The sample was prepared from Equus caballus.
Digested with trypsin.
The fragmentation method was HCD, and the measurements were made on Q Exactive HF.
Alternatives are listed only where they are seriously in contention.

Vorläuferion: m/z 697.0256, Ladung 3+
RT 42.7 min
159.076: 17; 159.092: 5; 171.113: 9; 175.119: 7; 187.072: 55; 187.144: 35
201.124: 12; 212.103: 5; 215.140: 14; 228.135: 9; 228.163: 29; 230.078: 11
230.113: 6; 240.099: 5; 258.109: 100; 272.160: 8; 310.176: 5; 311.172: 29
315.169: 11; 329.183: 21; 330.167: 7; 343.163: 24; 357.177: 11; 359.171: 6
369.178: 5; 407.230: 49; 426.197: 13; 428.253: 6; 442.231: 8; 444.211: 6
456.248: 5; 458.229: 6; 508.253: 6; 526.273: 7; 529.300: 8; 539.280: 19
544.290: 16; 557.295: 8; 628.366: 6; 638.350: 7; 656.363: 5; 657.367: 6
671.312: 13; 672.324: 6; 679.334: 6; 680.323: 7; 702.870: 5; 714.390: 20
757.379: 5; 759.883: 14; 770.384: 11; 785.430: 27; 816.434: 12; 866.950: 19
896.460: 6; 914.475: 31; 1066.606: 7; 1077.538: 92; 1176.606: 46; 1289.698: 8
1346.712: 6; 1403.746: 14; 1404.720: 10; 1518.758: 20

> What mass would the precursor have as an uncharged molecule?
2088.055 Da; that is (m/z − 1.00728) times 3.

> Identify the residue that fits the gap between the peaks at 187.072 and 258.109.
They sit 71.037 apart, and that matches alanine (A) (residue mass 71.037).

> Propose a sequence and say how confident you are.
ADAVTLDGGLVYEAGLHPYK (confident, 99%)

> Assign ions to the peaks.
y2 (310.176), y3 (407.230), y4 (544.290), y5 (657.367), y6 (714.390), y7 (785.430), y8 (914.475), y9 (1077.538), y10 (1176.606), y11 (1289.698), y12 (1346.712), y13 (1403.746), y14 (1518.758), y14^2 (759.883), y15^2 (816.434), y16^2 (866.950), b2 (187.072), b3 (258.109), b4 (357.177), b5 (458.229), y8-H2O (896.460), b3-H2O (240.099), a2 (159.076), a3 (230.113), a4 (329.183), internal-AV (171.113), internal-TL-CO (187.144), internal-VT (201.124), internal-TL (215.140), internal-GGL (228.135), internal-DGG (230.078), internal-AVT (272.160), internal-TLD (330.167), internal-LDGG (343.163)